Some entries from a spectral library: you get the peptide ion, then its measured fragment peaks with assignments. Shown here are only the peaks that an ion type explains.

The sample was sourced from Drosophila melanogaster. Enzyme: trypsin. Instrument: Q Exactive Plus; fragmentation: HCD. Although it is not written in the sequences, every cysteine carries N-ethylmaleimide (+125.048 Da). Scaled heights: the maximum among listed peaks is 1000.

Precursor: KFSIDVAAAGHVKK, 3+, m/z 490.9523
110.072, 218 [imm(H)];
120.081, 212 [imm(F)];
129.102, 1000 [y1-H2O+];
130.087, 178 [y1-NH3+];
147.113, 335 [y1+];
171.113, 99 [internal VA];
173.128, 156 [internal SI-CO];
201.123, 131 [internal SI];
275.207, 110 [y2+];
472.252, 483 [b10-NH3++];
485.279, 135 [parent-NH3+++];
568.357, 137 [y5+];
591.313, 234 [b5+];
598.343, 118 [y12++];
639.394, 276 [y6+];
671.877, 236 [y13++];
690.382, 178 [b6+];
710.431, 311 [y7+];
761.417, 100 [b7+];
781.468, 147 [y8+];
995.560, 91 [y10+]
Match confidence: very high

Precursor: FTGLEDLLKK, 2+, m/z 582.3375
84.081, 174 [imm(K-NH3)];
86.097, 704 [imm(L/I)];
102.056, 54 [imm(E)];
120.081, 939 [imm(F)];
129.103, 347 [y1-H2O+];
130.087, 107 [y1-NH3+];
147.113, 181 [y1+];
221.129, 780 [a2+];
231.113, 87 [b2-H2O+];
249.124, 356 [b2+];
275.208, 104 [y2+];
288.134, 119 [b3-H2O+];
306.145, 105 [b3+];
358.160, 59 [internal LED];
388.292, 61 [y3+];
429.769, 59 [y7++];
458.279, 193 [y8++];
501.377, 59 [y4+];
508.803, 418 [y9++];
573.333, 154 [parent-H2O++];
616.404, 93 [y5+];
745.447, 259 [y6+];
858.530, 89 [y7+];
915.551, 1000 [y8+];
1016.596, 231 [y9+]
Match confidence: very high